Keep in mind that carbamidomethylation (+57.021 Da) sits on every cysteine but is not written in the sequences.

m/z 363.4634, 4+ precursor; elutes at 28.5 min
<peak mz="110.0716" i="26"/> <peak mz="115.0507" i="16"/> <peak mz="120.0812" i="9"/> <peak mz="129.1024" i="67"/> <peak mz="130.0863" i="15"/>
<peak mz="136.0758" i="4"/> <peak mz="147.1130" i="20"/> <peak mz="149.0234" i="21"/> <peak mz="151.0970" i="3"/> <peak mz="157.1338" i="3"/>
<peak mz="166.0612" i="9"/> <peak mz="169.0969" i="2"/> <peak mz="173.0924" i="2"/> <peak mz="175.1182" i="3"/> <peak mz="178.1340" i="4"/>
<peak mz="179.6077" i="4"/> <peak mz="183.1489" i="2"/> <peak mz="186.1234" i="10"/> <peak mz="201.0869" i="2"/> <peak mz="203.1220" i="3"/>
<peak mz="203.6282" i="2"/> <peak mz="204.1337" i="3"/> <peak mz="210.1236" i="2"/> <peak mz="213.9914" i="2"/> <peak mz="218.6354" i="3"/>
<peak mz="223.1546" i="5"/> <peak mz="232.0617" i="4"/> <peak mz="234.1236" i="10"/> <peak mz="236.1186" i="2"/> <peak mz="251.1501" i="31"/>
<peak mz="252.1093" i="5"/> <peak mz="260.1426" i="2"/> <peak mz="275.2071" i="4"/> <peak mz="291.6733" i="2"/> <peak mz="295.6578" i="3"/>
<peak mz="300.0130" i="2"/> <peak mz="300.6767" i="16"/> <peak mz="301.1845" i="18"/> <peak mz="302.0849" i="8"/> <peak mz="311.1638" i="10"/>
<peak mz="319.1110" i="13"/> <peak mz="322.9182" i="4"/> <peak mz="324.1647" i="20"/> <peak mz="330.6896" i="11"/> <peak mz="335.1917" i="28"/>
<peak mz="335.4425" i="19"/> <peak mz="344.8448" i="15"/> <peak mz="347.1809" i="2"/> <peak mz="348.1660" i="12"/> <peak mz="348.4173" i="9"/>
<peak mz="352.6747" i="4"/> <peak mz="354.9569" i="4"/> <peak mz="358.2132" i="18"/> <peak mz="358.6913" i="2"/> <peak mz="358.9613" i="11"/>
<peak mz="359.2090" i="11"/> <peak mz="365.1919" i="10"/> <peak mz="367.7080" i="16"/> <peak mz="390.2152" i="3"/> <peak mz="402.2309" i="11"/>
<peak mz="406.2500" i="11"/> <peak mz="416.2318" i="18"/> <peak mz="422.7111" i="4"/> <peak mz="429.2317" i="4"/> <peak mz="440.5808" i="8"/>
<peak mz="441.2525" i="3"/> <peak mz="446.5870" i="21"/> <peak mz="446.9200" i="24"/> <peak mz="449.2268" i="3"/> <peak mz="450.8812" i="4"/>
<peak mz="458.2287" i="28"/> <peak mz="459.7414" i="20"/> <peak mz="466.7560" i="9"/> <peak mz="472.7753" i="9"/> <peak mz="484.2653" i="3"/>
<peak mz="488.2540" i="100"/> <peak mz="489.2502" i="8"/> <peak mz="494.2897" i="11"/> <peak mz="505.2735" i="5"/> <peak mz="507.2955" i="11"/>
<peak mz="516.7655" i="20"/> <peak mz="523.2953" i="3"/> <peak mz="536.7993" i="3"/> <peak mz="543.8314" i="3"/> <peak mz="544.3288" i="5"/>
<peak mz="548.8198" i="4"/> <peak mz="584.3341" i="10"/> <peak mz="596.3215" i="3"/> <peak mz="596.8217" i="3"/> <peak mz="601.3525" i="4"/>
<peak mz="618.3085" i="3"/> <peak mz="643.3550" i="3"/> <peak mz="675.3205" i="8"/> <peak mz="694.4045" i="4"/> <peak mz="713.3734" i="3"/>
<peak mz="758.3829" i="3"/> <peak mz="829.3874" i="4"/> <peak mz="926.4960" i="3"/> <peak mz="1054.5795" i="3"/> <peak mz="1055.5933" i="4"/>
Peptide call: LHNVNRPLTMKK, probability 0.99
Modified residues: none
Formula: C63H111N21O16S
Error: +0.5 ppm
Explained intensity: 40%
Cleavages seen: 10 of 11
From protein: Endothelial transcription factor GATA-2 (GATA2, P23769)
Protein positions: 379-390
Protein's organism: Homo sapiens
Precursor neutral mass: 1449.824 Da
Labelled peaks: 110.0716 (imm(H)) | 129.1024 (y1-H2O) | 130.0863 (y1-NH3) | 147.1130 (y1) | 203.6282 (y3²⁺) | 223.1546 (a2) | 251.1501 (b2) | 275.2071 (y2) | 335.1917 (y11⁴⁺) | 335.4425 (y11⁴⁺ 13C) | 347.1809 (b3-H2O) | 348.1660 (b3-NH3) | 358.9613 (precursor-H2O⁴⁺) | 359.2090 (precursor-NH3⁴⁺) | 365.1919 (b3) | 367.7080 (b6²⁺) | 406.2500 (y3) | 416.2318 (b7²⁺) | 446.5870 (y11³⁺) | 446.9200 (y11³⁺ 13C) | 472.7753 (b8²⁺) | 484.2653 (internal NVNR) | 494.2897 (y8²⁺) | 507.2955 (y4) | 523.2953 (b9²⁺) | 543.8314 (y9²⁺)

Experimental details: The sample analysed here came from Homo sapiens. The peptides come from proteins digested with trypsin. Ions fragmented via HCD.